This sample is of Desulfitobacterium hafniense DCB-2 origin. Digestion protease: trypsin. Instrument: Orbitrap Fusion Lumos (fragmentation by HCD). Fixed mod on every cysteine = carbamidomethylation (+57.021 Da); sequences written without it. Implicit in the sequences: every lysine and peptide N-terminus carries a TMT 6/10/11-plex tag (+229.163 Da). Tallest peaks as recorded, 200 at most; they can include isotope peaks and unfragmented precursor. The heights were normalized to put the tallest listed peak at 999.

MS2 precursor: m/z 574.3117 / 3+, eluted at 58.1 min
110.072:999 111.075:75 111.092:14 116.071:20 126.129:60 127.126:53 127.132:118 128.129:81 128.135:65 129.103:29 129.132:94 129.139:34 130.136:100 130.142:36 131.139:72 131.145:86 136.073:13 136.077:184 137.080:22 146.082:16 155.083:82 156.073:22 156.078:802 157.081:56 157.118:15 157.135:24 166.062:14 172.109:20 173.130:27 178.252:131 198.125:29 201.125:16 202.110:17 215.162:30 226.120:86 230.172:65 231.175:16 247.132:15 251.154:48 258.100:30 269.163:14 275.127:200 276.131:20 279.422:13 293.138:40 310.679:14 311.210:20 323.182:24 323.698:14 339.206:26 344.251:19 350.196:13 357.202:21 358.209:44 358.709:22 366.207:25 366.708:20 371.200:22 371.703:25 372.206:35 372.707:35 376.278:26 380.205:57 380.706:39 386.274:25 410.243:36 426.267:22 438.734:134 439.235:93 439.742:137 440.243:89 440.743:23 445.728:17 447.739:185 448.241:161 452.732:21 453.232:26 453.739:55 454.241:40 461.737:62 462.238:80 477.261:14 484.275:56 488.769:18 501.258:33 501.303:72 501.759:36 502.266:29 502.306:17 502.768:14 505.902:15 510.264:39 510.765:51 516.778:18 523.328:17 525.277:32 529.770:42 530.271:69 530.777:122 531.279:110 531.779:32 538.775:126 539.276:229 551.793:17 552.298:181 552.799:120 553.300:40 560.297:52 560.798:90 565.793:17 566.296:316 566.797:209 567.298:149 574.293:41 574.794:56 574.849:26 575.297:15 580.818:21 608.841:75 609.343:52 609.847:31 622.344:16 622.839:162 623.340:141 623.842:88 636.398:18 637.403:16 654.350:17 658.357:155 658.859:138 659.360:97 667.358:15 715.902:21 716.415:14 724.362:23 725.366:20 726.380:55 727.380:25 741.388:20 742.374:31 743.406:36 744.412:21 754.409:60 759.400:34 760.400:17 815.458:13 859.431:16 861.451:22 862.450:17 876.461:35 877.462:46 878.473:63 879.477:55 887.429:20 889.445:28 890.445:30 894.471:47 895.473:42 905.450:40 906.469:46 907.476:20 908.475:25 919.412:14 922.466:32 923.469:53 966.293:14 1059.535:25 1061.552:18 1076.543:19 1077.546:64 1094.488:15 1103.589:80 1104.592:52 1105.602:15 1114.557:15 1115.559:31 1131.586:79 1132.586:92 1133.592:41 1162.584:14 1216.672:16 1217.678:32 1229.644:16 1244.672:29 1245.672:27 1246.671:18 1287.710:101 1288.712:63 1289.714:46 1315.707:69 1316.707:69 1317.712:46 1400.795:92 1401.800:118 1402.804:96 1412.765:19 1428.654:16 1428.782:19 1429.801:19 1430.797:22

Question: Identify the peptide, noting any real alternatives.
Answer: RDQNYPGAIAIHH
Confidence: 0.99

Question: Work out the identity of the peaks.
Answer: immonium H = 110.07, immonium H isotope = 111.08, reporter = 126.13, reporter = 127.13, reporter = 127.13, reporter = 128.13, reporter = 128.14, reporter = 129.13, reporter = 129.14, reporter = 130.14, reporter = 130.14, reporter = 131.14, reporter = 131.15, immonium Y = 136.08, immonium Y isotope = 137.08, int PG = 155.08, y1 = 156.08, y1 isotope = 157.08, int PGA = 226.12, intact tag = 230.17, intact tag isotope = 231.18, b2++ = 251.15, y2-H2O = 275.13, y2-H2O isotope = 276.13, y2 = 293.14, int PGAI = 339.21, b4++ = 372.21, b1 = 386.27, int PGAIA = 410.24, b5++ = 453.74, b5++ isotope = 454.24, y4 = 477.26, b2-NH3 = 484.28, b2 = 501.30, b2 isotope = 502.31, int PGAIAI = 523.33, b7++ = 530.78, b7++ isotope = 531.28, b7++ 2nd isotope = 531.78, b8++ = 566.30, b8++ isotope = 566.80, b8++ 2nd isotope = 567.30, b9++ = 622.84, b9++ isotope = 623.34, b9++ 2nd isotope = 623.84, b10++ = 658.36, b10++ isotope = 658.86, b10++ 2nd isotope = 659.36, b4-NH3 = 726.38, b4-NH3 isotope = 727.38, b4 = 743.41, b4 isotope = 744.41, y8 = 815.46, a5 = 878.47, a5 isotope = 879.48, b5-NH3 = 889.45, b5-NH3 isotope = 890.45, b5 = 906.47, b5 isotope = 907.48, a8 = 1103.59, a8 isotope = 1104.59, a8 2nd isotope = 1105.60, b8-NH3 = 1114.56, b8 = 1131.59, b8 isotope = 1132.59, b8 2nd isotope = 1133.59, a9 = 1216.67, b9 = 1244.67, b9 isotope = 1245.67, b9 2nd isotope = 1246.67, a10 = 1287.71, a10 isotope = 1288.71, a10 2nd isotope = 1289.71, b10 = 1315.71, b10 isotope = 1316.71, b10 2nd isotope = 1317.71, a11 = 1400.80, a11 isotope = 1401.80, a11 2nd isotope = 1402.80, b11 = 1428.78